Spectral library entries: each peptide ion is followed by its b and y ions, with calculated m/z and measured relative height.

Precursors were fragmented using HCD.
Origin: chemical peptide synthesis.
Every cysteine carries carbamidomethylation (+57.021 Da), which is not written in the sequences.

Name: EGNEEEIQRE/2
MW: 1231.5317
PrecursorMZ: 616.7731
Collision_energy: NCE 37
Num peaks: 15
148.060 5 y1
187.071 7 b2
301.114 12 b3
304.162 37 y2
430.157 5 b4
432.220 66 y3
545.304 84 y4
559.199 1 b5
674.347 100 y5
688.242 1 b6
803.389 86 y6
932.432 32 y7
1046.475 9 y8
1085.486 1 b9
1103.496 8 y9

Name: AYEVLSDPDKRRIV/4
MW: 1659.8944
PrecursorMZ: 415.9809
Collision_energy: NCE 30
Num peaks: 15
118.086 4 y1
231.170 20 y2
235.108 21 b2
295.187 4 y7+++
336.237 46 y5++
364.150 21 b3
393.751 4 y6++
400.235 4 y10+++
442.277 100 y7++
463.219 5 b4
499.791 13 y8++
543.307 65 y9++
599.849 42 y10++
649.383 16 y11++
713.904 5 y12++

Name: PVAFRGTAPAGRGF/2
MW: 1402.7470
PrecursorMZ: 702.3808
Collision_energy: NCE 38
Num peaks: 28
166.086 22 y1
197.128 98 b2
223.108 28 y2
268.166 78 b3
379.209 6 y3
400.724 11 b8++
415.234 10 b4
436.230 14 y4
449.251 7 b9++
484.769 6 b10++
495.267 14 y10++
507.267 5 y5
568.802 13 y11++
571.335 30 b5
591.331 64 b12++
604.320 74 y6
619.841 20 b13++
628.357 10 b6
653.854 9 y13++
675.357 33 y7
729.404 11 b7
776.405 21 y8
800.441 56 b8
833.426 100 y9
897.494 6 b9
968.531 31 b10
989.528 3 y10
1025.553 27 b11

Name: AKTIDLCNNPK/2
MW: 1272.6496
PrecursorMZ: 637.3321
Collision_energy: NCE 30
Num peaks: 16
147.113 9 y1
200.139 70 b2
244.166 21 y2
301.187 17 b3
358.208 7 y3
414.271 4 b4
472.251 6 y4
529.298 10 b5
601.814 15 y10++
632.282 20 y5
745.366 31 y6
860.393 55 y7
973.477 43 y8
1030.499 7 b9
1074.525 100 y9
1127.551 3 b10

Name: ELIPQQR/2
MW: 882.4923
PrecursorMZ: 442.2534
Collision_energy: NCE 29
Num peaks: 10
175.119 4 y1
243.134 25 b2
264.648 32 y4++
303.178 3 y2
321.190 2 y5++
356.218 1 b3
431.236 5 y3
528.289 100 y4
641.373 13 y5
754.457 1 y6

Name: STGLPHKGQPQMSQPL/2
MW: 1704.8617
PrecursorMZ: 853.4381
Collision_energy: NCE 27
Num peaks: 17
189.087 4 b2
229.155 93 y2
246.108 5 b3
359.193 6 b4
631.819 11 b12++
674.346 27 y12++
675.335 7 b13++
721.399 6 b7
739.364 100 b14++
787.891 5 b15++
800.397 22 y7
906.479 29 b9
1131.591 3 b11
1262.631 11 b12
1347.684 10 y12
1349.663 6 b13
1477.722 30 b14

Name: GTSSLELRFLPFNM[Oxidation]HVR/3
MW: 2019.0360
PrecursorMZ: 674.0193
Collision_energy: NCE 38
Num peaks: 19
159.076 74 b2
175.119 100 y1
274.187 25 y2
410.200 12 y6++
411.246 41 y3
458.727 34 y7++
558.282 4 y4
672.325 35 y5
723.395 29 y11++
787.917 33 y12++
819.393 24 y6
844.452 70 b8
844.459 70 y13++
887.975 25 y14++
916.446 80 y7
931.491 41 y15++
991.521 31 b9
1104.605 17 b10
1176.598 5 y9

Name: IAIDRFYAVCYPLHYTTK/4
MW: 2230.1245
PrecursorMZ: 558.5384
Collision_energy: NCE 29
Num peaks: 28
147.113 10 y1
185.128 37 b2
248.160 4 y2
285.174 1 b5++
298.213 5 b3
325.169 4 y5++
349.208 5 y3
394.859 1 y9+++
427.881 1 y10+++
430.237 30 y7++
511.769 11 y8++
512.271 13 y4
591.784 17 y9++
605.308 2 b10++
606.971 4 y14+++
641.318 7 y10++
645.314 17 y15+++
649.330 14 y5
676.837 6 y11++
683.008 96 y16+++
706.687 100 y17+++
716.409 4 b6
762.414 6 y6
859.467 47 y7
879.472 3 b7
950.509 5 b8
1022.531 10 y8
1182.561 8 y9

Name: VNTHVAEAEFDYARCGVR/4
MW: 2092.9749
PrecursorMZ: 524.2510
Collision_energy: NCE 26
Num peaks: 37
175.119 3 y1
214.119 7 b2
240.131 1 y6+++
274.187 1 y2
276.150 3 b5++
311.669 3 b6++
315.166 1 b3
324.174 1 y5++
359.693 5 y6++
376.190 7 b7++
381.850 9 y9+++
411.709 5 b8++
424.865 1 y10+++
441.224 32 y7++
448.544 2 y11+++
452.225 12 b4
476.230 5 b9++
491.239 1 y4
498.738 45 y8++
515.237 2 y13+++
535.255 1 b14+++
551.294 7 b5
572.272 100 y9++
588.598 2 b15+++
593.946 18 y15+++
622.331 6 b6
627.628 36 y16+++
636.793 46 y10++
665.643 98 y17+++
672.312 40 y11++
736.833 23 y12++
751.373 12 b7
772.352 27 y13++
821.886 19 y14++
822.410 20 b8
890.415 3 y15++
951.453 8 b9

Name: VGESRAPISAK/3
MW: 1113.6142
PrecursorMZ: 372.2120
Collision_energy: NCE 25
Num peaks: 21
147.113 4 y1
157.097 2 b2
218.150 2 y2
258.163 1 y5++
265.140 1 b5++
286.140 1 b3
300.659 1 b6++
305.182 3 y3
349.185 1 b7++
373.172 1 b4
415.248 6 y8++
418.266 1 y4
449.243 1 b9++
479.769 12 y9++
484.762 1 b10++
508.280 100 y10++
515.319 1 y5
586.356 1 y6
600.310 1 b6
810.447 1 b8
829.489 1 y8

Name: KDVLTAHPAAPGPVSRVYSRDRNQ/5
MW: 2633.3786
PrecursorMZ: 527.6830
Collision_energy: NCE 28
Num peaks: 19
147.076 8 y1
244.129 5 b2
383.216 21 b7++
417.220 5 y3
467.261 3 b9++
544.285 24 y14+++
551.306 2 b11++
567.964 21 y15+++
579.817 4 b12++
591.643 18 y16+++
623.994 100 y17+++
628.366 16 b6
669.680 3 y18+++
693.359 2 y19+++
721.394 3 b15++
727.042 4 y20+++
764.737 3 y21+++
765.425 20 b7
815.924 3 y14++

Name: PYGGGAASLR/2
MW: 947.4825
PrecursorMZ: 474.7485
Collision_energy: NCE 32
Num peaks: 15
175.119 9 y1
261.123 12 b2
288.203 1 y2
318.145 4 b3
375.166 1 b4
375.235 2 y3
426.222 1 y9++
432.188 1 b5
446.272 4 y4
503.225 1 b6
517.309 2 y5
574.331 5 y6
631.352 13 y7
688.374 100 y8
851.437 57 y9

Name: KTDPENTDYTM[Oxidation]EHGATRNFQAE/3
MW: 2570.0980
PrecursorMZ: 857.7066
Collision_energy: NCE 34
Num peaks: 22
148.060 26 y1
219.098 15 y2
230.150 19 b2
345.177 71 b3
565.771 21 y10++
571.272 8 b5
630.292 4 y11++
754.333 9 y13++
764.369 9 y6
786.363 5 b7
835.865 7 y14++
865.416 21 y7
901.390 16 b8
936.453 22 y8
943.902 5 y16++
993.475 100 y9
1000.924 5 y17++
1064.453 8 b9
1065.445 8 y18++
1113.971 15 y19++
1130.534 45 y10
1259.576 12 y11

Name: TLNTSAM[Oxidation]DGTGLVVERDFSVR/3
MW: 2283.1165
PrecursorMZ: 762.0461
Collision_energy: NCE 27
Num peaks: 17
175.119 7 y1
215.139 27 b2
329.182 11 b3
430.230 7 b4
504.267 2 y8++
508.288 9 y4
517.262 1 b5
638.854 6 y11++
689.378 3 y12++
717.889 36 y13++
775.402 23 y14++
848.920 32 y15++
884.438 54 y16++
927.954 76 y17++
978.478 49 y18++
1035.500 100 y19++
1092.042 2 y20++